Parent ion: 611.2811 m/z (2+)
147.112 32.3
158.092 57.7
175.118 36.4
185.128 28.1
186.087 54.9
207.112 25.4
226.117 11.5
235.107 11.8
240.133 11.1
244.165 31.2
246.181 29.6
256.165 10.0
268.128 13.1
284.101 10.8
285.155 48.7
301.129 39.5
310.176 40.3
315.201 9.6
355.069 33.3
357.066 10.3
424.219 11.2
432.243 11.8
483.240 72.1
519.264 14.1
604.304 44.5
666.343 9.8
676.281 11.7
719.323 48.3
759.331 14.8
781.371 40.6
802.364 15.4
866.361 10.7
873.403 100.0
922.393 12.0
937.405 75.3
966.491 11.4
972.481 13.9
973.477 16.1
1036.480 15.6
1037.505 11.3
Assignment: NAVAM[Oxidation]DSLNDR
Assignment confidence: secure
Mods: oxidation on M5; Calculated mass: 1220.5456 Da; Precursor error: +1.7 ppm; Explained intensity: 47%; Cleavages seen: 6 of 10; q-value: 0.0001; From protein: Outer membrane protein assembly factor BamE domain-containing protein (B9G79_16945, A0A1Z3NCD8); Measured neutral mass: 1220.548 Da
Explained peaks: [(158.092, "a2+"), (175.118, "y1+"), (186.087, "b2+"), (268.128, "b3-NH3+"), (285.155, "b3+"), (604.304, "y5+"), (719.323, "y6+"), (802.364, "y7-CH4SO+"), (866.361, "y7+"), (873.403, "y8-CH4SO+"), (937.405, "y8+"), (1036.480, "y9+")]

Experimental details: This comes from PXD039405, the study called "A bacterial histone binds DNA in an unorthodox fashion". Recorded for this sample: organism: Bdellovibrio bacteriovorus; material: cells; extract: whole cell extract; method: Q Exactive, HCD, 120 min gradient. Digestion of the proteins employed trypsin. Precursors were fragmented using HCD.